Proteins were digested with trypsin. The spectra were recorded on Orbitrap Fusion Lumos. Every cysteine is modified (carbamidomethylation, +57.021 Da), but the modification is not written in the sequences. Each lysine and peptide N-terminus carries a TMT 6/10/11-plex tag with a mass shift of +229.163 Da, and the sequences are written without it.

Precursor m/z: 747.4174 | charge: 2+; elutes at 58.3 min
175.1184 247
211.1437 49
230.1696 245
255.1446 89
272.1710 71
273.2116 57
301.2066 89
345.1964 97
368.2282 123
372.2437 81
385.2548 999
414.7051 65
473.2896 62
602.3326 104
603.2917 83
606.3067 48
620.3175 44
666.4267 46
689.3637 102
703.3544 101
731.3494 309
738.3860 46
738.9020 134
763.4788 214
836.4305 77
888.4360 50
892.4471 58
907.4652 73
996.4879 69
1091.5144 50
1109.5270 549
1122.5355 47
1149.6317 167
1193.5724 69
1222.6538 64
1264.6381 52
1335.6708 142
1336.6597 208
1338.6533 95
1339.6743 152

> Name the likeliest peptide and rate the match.
DSGNQPPALLPR
Reliability: 99%

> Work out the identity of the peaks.
175.1184 y1; 272.1710 y2; 385.2548 y3; 666.4267 y6; 763.4788 y7; 1149.6317 y11; 345.1964 b1; 603.2917 b4; 731.3494 b5; 996.4879 b8; 1222.6538 b10; 255.1446 y2-NH3; 368.2282 y3-NH3; 703.3544 a5; 738.9020 prec-NH3++; 211.1437 LP internal; 230.1696 intact tag
Probable second peptide in the scan: AATESFASDPIR [z=2] - 372.2437 b2; 473.2896 b3; 602.3326 b4; 689.3637 b5; 836.4305 b6; 892.4471 y8; 907.4652 b7; 1109.5270 b9; 1122.5355 y10; 1193.5724 y11